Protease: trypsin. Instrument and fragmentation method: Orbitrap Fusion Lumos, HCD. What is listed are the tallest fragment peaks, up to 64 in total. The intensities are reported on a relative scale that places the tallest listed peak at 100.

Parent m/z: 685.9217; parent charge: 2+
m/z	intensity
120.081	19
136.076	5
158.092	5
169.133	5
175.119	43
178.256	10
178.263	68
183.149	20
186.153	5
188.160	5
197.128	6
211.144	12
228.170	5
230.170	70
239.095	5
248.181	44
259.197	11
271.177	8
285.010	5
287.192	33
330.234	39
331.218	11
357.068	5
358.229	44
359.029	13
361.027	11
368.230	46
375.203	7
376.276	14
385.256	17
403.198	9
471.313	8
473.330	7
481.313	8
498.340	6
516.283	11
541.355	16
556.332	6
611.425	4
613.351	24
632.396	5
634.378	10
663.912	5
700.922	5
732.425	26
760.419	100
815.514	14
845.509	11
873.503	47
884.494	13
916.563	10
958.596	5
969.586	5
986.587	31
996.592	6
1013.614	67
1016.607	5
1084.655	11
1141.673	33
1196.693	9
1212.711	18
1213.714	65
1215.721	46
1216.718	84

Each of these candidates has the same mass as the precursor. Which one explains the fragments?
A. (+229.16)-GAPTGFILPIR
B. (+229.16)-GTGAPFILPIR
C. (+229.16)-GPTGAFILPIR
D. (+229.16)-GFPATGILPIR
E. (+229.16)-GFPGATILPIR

Which one? A, (+229.16)-GAPTGFILPIR. Matched b and y ions stand at 15 for A, 10 for B, 10 for C, 9 for D and 9 for E.

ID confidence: 0.99
Interpreted peaks: 175.119 (y1); 385.256 (y3); 498.340 (y4); 611.425 (y5); 815.514 (y7); 916.563 (y8); 1013.614 (y9); 1084.655 (y10); 287.192 (b1); 358.229 (b2); 556.332 (b4); 613.351 (b5); 760.419 (b6); 873.503 (b7); 986.587 (b8); 158.092 (y1-NH3); 271.177 (y2-NH3); 368.230 (y3-NH3); 481.313 (y4-NH3); 996.592 (y9-NH3); 259.197 (a1); 330.234 (a2); 732.425 (a6); 845.509 (a7); 958.596 (a8); 183.149 (int(LP-CO)); 211.144 (int(LP)); 403.198 (int(PTGF)); 516.283 (int(PTGFI)); 120.081 (Imm-F); 230.170 (tag ion)